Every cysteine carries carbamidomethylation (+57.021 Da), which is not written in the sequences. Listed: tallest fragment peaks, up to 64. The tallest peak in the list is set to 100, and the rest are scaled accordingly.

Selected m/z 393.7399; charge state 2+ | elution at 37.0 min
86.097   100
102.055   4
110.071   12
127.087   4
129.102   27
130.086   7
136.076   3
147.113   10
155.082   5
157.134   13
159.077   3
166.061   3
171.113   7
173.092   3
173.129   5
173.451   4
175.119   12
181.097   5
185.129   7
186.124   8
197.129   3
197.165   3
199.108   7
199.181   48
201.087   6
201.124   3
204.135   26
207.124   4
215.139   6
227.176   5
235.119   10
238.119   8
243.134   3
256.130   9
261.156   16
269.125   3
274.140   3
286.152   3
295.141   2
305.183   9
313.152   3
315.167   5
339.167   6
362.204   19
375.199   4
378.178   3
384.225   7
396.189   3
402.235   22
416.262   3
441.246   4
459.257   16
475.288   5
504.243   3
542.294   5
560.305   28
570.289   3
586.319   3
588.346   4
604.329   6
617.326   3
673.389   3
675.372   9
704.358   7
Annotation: {"y1 +K": 147.113, "y2 +G": 204.135, "y3 +T": 305.183, "y4 +P": 402.235, "y5 +G": 459.257, "y6 +T": 560.305, "y7 +I": 673.389, "b2 +LI": 227.176, "y1-H2O": 129.102, "y1-NH3": 130.086, "y2-H2O": 186.124, "y4-H2O": 384.225, "y5-H2O": 441.246, "y6-H2O": 542.294, "a2": 199.181, "int(GP-CO)": 127.087, "int(GP)": 155.082, "int(TG)": 159.077, "int(PT-CO)": 171.113, "int(PT-H2O)": 181.097, "int(IT-H2O)": 197.129, "int(PT)": 199.108, "int(IT)": 215.139, "int(TGP-H2O)": 238.119, "int(TGP)": 256.130, "int(GPTG)": 313.152, "immonium L/I": 86.097}
Possible identities:
#1 LITGPTGK | 0.99
Modifications: none
Chemical formula: C35H63N9O11
Calculated monoisotopic mass: 785.4647 Da
Explained intensity: 65%
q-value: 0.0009
Protein's organism: Fusobacterium nucleatum
Neutral mass: 785.465 Da
Residues whose order the peaks leave open: none

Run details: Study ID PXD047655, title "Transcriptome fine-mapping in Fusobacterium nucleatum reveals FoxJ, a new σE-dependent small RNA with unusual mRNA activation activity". The sample material stems from Fusobacterium nucleatum subsp. nucleatum ATCC 23726. Sample details: strain: ATCC 23726; material: cells; genome: NZ_CP028109.1. enzyme=trypsin. Mass spectrometer: Orbitrap Fusion. Fragmentation method: HCD.